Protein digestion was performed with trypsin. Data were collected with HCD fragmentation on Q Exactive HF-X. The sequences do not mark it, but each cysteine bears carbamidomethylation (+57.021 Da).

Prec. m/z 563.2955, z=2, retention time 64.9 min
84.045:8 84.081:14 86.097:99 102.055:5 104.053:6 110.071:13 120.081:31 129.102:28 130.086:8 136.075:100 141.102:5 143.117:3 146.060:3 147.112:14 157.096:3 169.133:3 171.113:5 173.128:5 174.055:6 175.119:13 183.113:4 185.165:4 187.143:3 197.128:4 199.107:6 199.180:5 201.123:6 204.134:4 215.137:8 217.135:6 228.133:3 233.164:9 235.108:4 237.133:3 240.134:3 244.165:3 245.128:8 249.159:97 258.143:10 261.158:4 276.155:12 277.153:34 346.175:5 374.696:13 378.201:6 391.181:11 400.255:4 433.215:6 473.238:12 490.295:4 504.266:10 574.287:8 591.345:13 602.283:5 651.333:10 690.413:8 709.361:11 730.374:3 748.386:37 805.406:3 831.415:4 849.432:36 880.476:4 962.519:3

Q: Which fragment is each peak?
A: 147.112: y1; 276.155: y2; 391.181: y3; 504.266: y4; 651.333: y5; 748.386: y6; 374.696: y6++; 849.432: y7; 962.519: y8; 277.153: b2; 378.201: b3; 129.102: y1-H2O; 130.086: y1-NH3; 258.143: y2-H2O; 730.374: y6-H2O; 831.415: y7-H2O; 249.159: a2; 171.113: internal TP-CO; 187.143: internal IT-CO; 197.128: internal IT-H2O; 199.107: internal TP; 215.137: internal IT; 217.135: internal PF-CO; 233.164: internal FL-CO; 245.128: internal PF; 261.158: internal FL; 346.175: internal TPF; 473.238: internal PFLD; 602.283: internal PFLDE; 84.045: immonium E-H2O; 84.081: immonium K-NH3; 86.097: immonium L/I; 102.055: immonium E; 120.081: immonium F; 136.075: immonium Y

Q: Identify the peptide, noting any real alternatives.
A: YITPFLDEK, almost certain